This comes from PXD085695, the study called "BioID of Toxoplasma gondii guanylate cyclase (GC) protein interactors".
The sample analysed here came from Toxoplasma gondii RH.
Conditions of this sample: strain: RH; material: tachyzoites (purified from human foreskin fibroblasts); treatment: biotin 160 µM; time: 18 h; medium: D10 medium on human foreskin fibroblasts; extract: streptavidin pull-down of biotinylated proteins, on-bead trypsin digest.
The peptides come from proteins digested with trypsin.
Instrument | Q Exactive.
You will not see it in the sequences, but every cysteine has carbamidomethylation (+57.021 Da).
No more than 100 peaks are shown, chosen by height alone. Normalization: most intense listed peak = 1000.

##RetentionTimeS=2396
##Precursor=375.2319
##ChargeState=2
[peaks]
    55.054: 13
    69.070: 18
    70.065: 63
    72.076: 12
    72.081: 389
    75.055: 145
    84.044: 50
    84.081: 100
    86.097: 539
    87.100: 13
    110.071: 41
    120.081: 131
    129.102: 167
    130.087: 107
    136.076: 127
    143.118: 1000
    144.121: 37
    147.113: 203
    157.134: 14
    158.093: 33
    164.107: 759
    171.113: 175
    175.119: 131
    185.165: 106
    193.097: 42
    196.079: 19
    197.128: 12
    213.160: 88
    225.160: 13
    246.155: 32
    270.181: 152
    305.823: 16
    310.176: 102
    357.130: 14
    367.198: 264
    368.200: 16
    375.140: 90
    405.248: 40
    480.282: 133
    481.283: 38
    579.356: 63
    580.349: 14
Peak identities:
147.113  y(1)
310.176  y(2)
367.198  y(3)
480.282  y(4)
579.356  y(5)
171.113  b(2)
270.181  b(3)
129.102  y(1)-H2O
130.087  y(1)-NH3
143.118  a(2)
185.165  internal IV-CO
213.160  internal IV
72.081  imm(V)
84.081  imm(K-NH3)
86.097  imm(L/I)
136.076  imm(Y)
87.100  imm(L/I) iso1
144.121  a(2) iso1
368.200  y(3) iso1
481.283  y(4) iso1
Likeliest peptide: GIVLGYK
ID confidence: almost certain, 99%
PTMs: none
Elemental formula: C36H60N8O9
Precursor mass error: +1.2 ppm
Intensity explained: 69%
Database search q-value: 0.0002
Precursor neutral mass: 748.449 Da